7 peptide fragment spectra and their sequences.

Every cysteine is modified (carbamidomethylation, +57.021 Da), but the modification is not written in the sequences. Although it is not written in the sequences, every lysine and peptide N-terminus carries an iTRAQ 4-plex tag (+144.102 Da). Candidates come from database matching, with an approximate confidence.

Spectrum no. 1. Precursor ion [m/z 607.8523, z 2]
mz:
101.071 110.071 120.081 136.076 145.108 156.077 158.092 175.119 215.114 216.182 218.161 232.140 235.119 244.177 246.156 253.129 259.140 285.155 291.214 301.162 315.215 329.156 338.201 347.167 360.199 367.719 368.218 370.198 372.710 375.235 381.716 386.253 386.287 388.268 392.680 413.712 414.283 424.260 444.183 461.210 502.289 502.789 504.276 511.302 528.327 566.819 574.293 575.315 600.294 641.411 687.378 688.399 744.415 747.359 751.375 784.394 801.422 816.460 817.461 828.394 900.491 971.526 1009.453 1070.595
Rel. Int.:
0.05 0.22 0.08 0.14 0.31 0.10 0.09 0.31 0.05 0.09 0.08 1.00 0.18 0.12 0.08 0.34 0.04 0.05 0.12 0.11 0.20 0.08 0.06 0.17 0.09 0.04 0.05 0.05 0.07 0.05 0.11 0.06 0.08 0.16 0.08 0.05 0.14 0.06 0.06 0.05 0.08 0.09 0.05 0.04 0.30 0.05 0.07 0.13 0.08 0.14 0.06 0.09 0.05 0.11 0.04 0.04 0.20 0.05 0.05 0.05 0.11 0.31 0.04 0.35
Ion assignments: 175.119 is y(1)+ +R, 232.140 is y(2)+ +G, 347.167 is y(3)+ +N[Deamidated], 461.210 is y(4)+ +N, 574.293 is y(5)+ +L, 687.378 is y(6)+ +I, 801.422 is y(7)+ +N, 900.491 is y(8)+ +V, 971.526 is y(9)+ +A, 244.177 is b(1)+ +V, 315.215 is b(2)+ +A, 414.283 is b(3)+ +V, 528.327 is b(4)+ +N, 641.411 is b(5)+ +I, 158.092 is y(1)-NH3+, 215.114 is y(2)-NH3+, 329.156 is y(3)-H2O+, 444.183 is y(4)-NH3+, 784.394 is y(7)-NH3+, 511.302 is b(4)-NH3+, 216.182 is a(1)+, 386.287 is a(3)+, 285.155 is internal AVN, 145.108 is whole tag
ID: VAVNILNN[Deamidated]GR
How sure: firm
Mass error: -0.0 ppm
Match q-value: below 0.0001
Observed mass: 1213.690 Da

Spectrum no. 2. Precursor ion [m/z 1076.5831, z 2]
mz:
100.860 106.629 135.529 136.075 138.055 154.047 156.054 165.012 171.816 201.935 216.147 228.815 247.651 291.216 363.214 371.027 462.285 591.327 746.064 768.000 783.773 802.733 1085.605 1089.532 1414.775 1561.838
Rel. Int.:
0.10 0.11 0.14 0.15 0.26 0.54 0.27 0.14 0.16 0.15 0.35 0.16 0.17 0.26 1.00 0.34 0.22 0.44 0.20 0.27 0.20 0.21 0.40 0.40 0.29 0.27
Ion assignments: 291.216 is y(1)+ +K, 1414.775 is y(9)+, 1561.838 is y(10)+ +F, 216.147 is b(1)+ +A, 363.214 is b(2)+ +F, 462.285 is b(3)+ +V, 591.327 is b(4)+ +E, 1089.532 is b(8)+
ID: AFVEFLTDEIKEEK with a sodium ion in place of a proton (+21.982 Da) (unlocalised)
How sure: good
Observed mass: 2151.152 Da

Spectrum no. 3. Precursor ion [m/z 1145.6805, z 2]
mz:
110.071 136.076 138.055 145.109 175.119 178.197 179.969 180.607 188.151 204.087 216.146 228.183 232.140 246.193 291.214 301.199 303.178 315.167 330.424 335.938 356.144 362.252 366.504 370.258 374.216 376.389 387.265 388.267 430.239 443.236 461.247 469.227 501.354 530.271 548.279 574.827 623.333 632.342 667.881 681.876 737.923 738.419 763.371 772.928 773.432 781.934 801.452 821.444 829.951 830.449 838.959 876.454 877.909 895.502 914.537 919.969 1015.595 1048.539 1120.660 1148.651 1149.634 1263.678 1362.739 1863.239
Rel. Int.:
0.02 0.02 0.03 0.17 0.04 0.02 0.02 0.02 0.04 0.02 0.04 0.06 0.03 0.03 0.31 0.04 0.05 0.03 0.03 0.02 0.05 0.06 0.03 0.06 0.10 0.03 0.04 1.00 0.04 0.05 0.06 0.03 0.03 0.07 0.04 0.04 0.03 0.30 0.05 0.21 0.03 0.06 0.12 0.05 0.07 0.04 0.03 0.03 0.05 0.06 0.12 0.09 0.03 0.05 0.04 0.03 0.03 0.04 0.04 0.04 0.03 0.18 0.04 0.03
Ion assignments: 291.214 is y(1)+ +K, 388.267 is y(2)+ +P, 501.354 is y(3)+ +I, 216.146 is b(1)+ +A, 303.178 is b(2)+ +S, 374.216 is b(3)+ +A, 461.247 is b(4)+ +S, 548.279 is b(5)+ +S, 763.371 is b(7)+ +TN, 876.454 is b(8)+ +L, 1148.651 is b(9)+ +K, 574.827 is b(9)++, 1263.678 is b(10)+ +D, 632.342 is b(10)++, 1362.739 is b(11)+ +V, 681.876 is b(11)++, 738.419 is b(12)++ +L, 781.934 is b(13)++ +S, 838.959 is b(14)++ +N, 895.502 is b(15)++ +L, 370.258 is y(2)-H2O+, 443.236 is b(4)-H2O+, 530.271 is b(5)-H2O+, 623.333 is b(10)-H2O++, 772.928 is b(13)-H2O++, 829.951 is b(14)-H2O++, 830.449 is b(14)-NH3++, 188.151 is a(1)+, 1120.660 is a(9)+, 315.167 is internal LSN, 145.109 is whole tag, 773.432 is b(13)-H2O++ isotope
ID: ASASSTNLKDVLSNLIPK
How sure: good
Mass error: +8.5 ppm
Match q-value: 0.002
Observed mass: 2289.346 Da

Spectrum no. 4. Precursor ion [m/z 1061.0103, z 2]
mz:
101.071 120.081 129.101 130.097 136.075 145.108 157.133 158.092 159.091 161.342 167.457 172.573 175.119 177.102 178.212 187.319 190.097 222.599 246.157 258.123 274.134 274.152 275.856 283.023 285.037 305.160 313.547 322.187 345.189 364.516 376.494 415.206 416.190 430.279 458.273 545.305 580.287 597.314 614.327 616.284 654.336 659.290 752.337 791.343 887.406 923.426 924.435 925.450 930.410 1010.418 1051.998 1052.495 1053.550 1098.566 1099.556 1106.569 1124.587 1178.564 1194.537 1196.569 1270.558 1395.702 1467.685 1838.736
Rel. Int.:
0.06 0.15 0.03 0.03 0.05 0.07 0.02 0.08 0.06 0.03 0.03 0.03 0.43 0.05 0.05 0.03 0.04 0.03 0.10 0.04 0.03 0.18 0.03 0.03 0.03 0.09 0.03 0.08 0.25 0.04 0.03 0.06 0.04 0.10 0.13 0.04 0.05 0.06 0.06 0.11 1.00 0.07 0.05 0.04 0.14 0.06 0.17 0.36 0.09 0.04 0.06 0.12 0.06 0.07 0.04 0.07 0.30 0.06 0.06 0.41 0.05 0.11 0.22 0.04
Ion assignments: 175.119 is y(1)+ +R, 322.187 is y(2)+ +F, 597.314 is y(4)+ +FQ, 654.336 is y(5)+ +G, 925.450 is y(8)+ +GVD, 924.435 is y(16)++, 274.152 is b(1)+ +E, 345.189 is b(2)+ +A, 458.273 is b(3)+ +L, 545.305 is b(4)+ +S, 1196.569 is b(9)+, 1467.685 is b(12)+ +GVD, 158.092 is y(1)-NH3+, 305.160 is y(2)-NH3+, 580.287 is y(4)-NH3+, 752.337 is y(6)-NH3+, 614.327 is b(5)-H2O+, 1178.564 is b(9)-H2O+, 246.157 is a(1)+, 430.279 is a(3)+, 1051.998 is prec-H2O++, 1052.495 is prec-NH3++, 101.071 is immonium Q, 120.081 is immonium F, 159.091 is immonium W, 145.108 is whole tag
ID: EALSSWLQDGVDGFQFR with a sodium ion in place of a proton (+21.982 Da) (unlocalised)
How sure: good
Observed mass: 2120.006 Da

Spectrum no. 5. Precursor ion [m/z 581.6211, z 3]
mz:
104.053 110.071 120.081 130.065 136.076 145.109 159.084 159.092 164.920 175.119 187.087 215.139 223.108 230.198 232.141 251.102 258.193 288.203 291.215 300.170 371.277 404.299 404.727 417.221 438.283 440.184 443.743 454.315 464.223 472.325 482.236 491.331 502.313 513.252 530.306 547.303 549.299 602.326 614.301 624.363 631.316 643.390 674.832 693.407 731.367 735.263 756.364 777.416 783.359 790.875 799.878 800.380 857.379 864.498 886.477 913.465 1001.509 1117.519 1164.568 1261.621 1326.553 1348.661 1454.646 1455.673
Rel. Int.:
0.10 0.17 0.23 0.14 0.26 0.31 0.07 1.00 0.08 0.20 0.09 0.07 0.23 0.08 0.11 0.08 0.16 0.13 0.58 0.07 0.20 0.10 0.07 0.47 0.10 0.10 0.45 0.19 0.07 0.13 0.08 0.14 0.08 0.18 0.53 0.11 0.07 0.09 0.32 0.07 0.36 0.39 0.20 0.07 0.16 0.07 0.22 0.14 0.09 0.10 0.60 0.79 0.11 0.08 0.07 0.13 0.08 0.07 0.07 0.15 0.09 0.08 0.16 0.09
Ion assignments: 291.215 is y(1)+ +K, 404.299 is y(2)+ +I, 491.331 is y(3)+ +S, 886.477 is y(6)+ +MLE[Cation:Na], 443.743 is y(6)++, 1001.509 is y(7)+ +D, 1164.568 is y(8)+ +Y, 1261.621 is y(9)+ +P, 631.316 is y(9)++, 1348.661 is y(10)+ +S, 674.832 is y(10)++, 756.364 is y(11)++ +Y, 232.141 is b(1)+ +S, 482.236 is b(3)+ +YS, 857.379 is b(6)+ +PYD, 464.223 is b(3)-H2O+, 104.053 is immonium M, 136.076 is immonium Y, 145.109 is whole tag
ID: SYSPYDMLESIK and a sodium ion in place of a proton (+21.982 Da), position not fixed by the fragments
How sure: good
Observed mass: 1741.841 Da

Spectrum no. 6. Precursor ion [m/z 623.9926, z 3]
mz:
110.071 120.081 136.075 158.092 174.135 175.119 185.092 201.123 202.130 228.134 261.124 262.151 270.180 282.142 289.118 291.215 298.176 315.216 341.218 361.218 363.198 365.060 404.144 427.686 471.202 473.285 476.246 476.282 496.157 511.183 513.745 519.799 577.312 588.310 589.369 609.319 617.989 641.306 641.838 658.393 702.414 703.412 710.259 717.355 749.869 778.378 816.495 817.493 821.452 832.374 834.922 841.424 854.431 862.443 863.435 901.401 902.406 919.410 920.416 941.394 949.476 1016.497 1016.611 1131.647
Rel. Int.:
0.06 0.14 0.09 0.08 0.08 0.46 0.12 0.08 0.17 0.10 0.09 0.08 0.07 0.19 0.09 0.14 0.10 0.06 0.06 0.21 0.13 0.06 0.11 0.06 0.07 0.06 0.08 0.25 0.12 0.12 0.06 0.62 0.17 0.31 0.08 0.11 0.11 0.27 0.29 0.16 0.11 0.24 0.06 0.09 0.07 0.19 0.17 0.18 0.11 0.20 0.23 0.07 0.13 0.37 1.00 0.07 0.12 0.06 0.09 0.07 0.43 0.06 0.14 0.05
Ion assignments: 175.119 is y(1)+ +R, 262.151 is y(2)+ +S, 363.198 is y(3)+ +T, 476.282 is y(4)+ +L, 589.369 is y(5)+ +L, 703.412 is y(6)+ +N, 816.495 is y(7)+ +L, 1016.611 is y(9)+ +SI, 577.312 is y(10)++ +D[Cation:Na], 641.838 is y(11)++ +E, 749.869 is y(13)++ +TD, 778.378 is y(14)++ +G, 834.922 is y(15)++ +L, 202.130 is b(1)+ +G, 315.216 is b(2)+ +L, 473.285 is b(4)+ +GT, 588.310 is b(5)+ +D, 717.355 is b(6)+ +E, 941.394 is b(8)+ +D[Cation:Na]S, 158.092 is y(1)-NH3+, 174.135 is a(1)+, 617.989 is prec-H2O+++, 341.218 is internal ILN
ID: GLGTDEDSILNLLTSR with a sodium ion in place of a proton (+21.982 Da) (unlocalised)
How sure: good
Observed mass: 1868.956 Da

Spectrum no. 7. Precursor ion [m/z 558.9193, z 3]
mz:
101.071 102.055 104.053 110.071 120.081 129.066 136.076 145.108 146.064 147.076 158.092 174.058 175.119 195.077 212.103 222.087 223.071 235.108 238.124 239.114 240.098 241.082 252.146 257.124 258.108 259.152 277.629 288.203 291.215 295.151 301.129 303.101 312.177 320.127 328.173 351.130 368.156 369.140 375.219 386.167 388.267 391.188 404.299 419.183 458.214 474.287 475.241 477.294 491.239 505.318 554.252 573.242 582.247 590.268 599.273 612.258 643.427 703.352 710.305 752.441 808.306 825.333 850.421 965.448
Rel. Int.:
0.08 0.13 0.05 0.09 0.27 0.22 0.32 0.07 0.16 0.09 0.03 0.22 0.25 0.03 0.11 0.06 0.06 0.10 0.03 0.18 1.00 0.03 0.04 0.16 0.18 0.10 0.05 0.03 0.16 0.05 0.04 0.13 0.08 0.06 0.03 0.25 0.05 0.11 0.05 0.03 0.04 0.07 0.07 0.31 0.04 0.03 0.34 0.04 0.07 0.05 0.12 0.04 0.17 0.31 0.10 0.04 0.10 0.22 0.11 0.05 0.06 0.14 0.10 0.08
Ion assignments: 175.119 is y(1)+ +R, 312.177 is y(2)+ +H, 475.241 is y(3)+ +Y, 238.124 is y(3)++, 590.268 is y(4)+ +D, 703.352 is y(5)+ +L, 850.421 is y(6)+ +F, 965.448 is y(7)+ +N[Deamidated], 259.152 is b(1)+ +N, 419.183 is b(2)+ +C, 582.247 is b(3)+ +Y, 710.305 is b(4)+ +Q, 825.333 is b(5)+ +N[Deamidated], 158.092 is y(1)-NH3+, 295.151 is y(2)-NH3+, 458.214 is y(3)-NH3+, 573.242 is y(4)-NH3+, 808.306 is b(5)-NH3+, 391.188 is a(2)+, 554.252 is a(3)+, 301.129 is internal YH, 101.071 is immonium Q, 110.071 is immonium H, 120.081 is immonium F, 136.076 is immonium Y, 145.108 is whole tag
ID: NCYQN[Deamidated]FLDYHR
How sure: firm
Mass error: -1.0 ppm
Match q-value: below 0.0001
Observed mass: 1673.736 Da

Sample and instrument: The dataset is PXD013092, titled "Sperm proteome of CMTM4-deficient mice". Organism(s): Mus musculus. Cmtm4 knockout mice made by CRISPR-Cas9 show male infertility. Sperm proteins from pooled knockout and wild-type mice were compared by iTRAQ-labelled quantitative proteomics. Experimental condition: material: sperm; itraq mix: Cmtm4 knockout and wild type. Proteolytic enzyme: trypsin. Recorded on Q Exactive.